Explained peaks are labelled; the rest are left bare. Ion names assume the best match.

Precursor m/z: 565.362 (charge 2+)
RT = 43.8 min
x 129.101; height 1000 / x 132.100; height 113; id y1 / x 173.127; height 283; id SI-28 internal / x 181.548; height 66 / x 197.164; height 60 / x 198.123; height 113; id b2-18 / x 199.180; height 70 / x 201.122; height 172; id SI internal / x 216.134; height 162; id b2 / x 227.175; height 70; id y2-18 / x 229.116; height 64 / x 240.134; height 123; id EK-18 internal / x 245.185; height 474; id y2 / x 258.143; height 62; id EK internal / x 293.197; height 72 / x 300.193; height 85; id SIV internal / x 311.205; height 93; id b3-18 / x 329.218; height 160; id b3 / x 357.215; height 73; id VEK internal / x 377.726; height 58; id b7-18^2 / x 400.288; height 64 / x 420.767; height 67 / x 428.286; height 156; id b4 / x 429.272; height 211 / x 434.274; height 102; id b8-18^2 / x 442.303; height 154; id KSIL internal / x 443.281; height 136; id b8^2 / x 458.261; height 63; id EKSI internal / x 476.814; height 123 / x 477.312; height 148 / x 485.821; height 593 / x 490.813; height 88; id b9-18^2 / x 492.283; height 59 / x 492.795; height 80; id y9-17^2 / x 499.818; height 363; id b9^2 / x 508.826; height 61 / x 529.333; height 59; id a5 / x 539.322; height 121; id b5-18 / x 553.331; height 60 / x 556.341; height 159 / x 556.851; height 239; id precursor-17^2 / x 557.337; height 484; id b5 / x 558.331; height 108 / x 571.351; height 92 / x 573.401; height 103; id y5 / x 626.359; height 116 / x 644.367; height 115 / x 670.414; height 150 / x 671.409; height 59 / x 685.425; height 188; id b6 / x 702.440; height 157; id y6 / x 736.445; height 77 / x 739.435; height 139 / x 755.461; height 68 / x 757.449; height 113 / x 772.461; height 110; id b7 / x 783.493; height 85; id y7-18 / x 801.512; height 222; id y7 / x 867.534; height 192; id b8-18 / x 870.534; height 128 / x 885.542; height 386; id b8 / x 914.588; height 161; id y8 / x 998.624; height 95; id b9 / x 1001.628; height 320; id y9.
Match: KSIVEKSILL, 0.99
Chemical formula: C52H96N12O15
Explained intensity: 60%
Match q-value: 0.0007
Protein: Extracellular glycoprotein lacritin (LACRT, Q9GZZ8)
Protein positions: 85-94
Measured neutral mass: 1128.709 Da

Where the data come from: The sample was sourced from Homo sapiens. Endogenous (native) tear fluid peptides were profiled to characterise circulating O-glycopeptides and how O-glycan proximity affects proteolytic cleavage. Tear fluid from two individual donors and one pooled sample was analysed label-free without enzymatic digestion. The sample: material: tear fluid; extract: endogenous peptides (10 kDa filtrate). Measurement was carried out with no protease digestion. Spectra from Orbitrap Eclipse, fragmentation method HCD.